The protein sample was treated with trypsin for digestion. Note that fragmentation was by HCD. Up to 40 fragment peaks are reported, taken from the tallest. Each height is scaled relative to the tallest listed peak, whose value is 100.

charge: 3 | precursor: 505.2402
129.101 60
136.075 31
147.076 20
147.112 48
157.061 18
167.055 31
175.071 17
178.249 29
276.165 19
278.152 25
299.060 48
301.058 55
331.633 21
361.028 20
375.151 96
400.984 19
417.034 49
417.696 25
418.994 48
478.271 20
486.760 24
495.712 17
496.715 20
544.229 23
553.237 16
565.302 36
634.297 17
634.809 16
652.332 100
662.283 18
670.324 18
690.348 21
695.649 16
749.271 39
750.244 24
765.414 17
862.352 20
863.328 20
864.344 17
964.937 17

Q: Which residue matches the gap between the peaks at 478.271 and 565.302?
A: With a residue mass of 87.032, serine (S) matches the gap of 87.031.

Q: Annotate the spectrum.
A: 129.101: y1-H2O, 147.076: a2, 147.112: y1, 157.061: b2-H2O, 175.071: b2, 278.152: y2, 375.151: b7 2+, 478.271: y4, 553.237: b11-H2O 2+, 565.302: y5, 634.809: y11 2+, 652.332: y6, 670.324: y12 2+, 765.414: y7

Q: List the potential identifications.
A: SSAHHNDLSSSLMK
ID confidence: firm, 99%

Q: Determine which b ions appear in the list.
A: b2 and b7.

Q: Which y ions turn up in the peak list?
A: y1, y2, y4, y5, y6, y7, y11 and y12.

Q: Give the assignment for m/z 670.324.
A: The peak at m/z 670.324 belongs to y12 2+, i.e. the last 12 residues (AHHNDLSSSLMK), charge 2+.